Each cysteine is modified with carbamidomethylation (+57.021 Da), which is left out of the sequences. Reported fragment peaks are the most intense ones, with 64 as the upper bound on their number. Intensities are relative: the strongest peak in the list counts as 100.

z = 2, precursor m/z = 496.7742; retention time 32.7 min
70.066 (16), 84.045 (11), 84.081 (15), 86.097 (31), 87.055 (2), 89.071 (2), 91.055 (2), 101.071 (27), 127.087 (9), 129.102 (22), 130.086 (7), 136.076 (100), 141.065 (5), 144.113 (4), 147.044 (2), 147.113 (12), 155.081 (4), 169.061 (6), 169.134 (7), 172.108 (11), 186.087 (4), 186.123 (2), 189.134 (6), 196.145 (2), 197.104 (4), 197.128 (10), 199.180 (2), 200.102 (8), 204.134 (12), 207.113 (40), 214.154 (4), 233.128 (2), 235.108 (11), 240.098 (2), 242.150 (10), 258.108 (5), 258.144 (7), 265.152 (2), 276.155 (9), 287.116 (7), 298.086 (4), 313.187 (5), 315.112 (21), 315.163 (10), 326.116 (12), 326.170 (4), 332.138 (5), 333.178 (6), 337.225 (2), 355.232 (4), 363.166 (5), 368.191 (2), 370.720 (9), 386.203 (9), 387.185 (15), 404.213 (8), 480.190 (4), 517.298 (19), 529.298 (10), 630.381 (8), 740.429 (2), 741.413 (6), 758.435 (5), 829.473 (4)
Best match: YAQIIQEK 99%
Molecular formula: C45H73N11O14
Error: +0.0 ppm
Cleavages seen: 7 of 7
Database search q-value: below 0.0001
Protein match: Myosin motor domain-containing protein (DPMN_026642, A0A9D4RDQ0)
Location: 775-782
Protein's organism: Dreissena polymorpha
Observed mass: 991.534 Da
Stretches of unproven order: none
Labelled peaks:
147.113	y1+ +K
276.155	y2+ +E
404.213	y3+ +Q
517.298	y4+ +I
630.381	y5+ +I
758.435	y6+ +Q
829.473	y7+ +A
235.108	b2+ +YA
363.166	b3+ +Q
129.102	y1-H2O+
130.086	y1-NH3+
258.144	y2-H2O+
386.203	y3-H2O+
387.185	y3-NH3+
740.429	y6-H2O+
741.413	y6-NH3+
370.720	y6-H2O++
207.113	a2+
172.108	internal AQ-CO
200.102	internal AQ
214.154	internal QI-CO
240.098	internal QE-H2O
242.150	internal QI
258.108	internal QE
313.187	internal AQI
355.232	internal QII
84.045	imm E-H2O
84.081	imm K-NH3
86.097	imm L/I
101.071	imm Q
136.076	imm Y

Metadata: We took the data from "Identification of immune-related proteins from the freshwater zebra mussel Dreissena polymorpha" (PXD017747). Sample: Dreissena polymorpha. Protein cleavage by trypsin. Instrument: Q Exactive HF.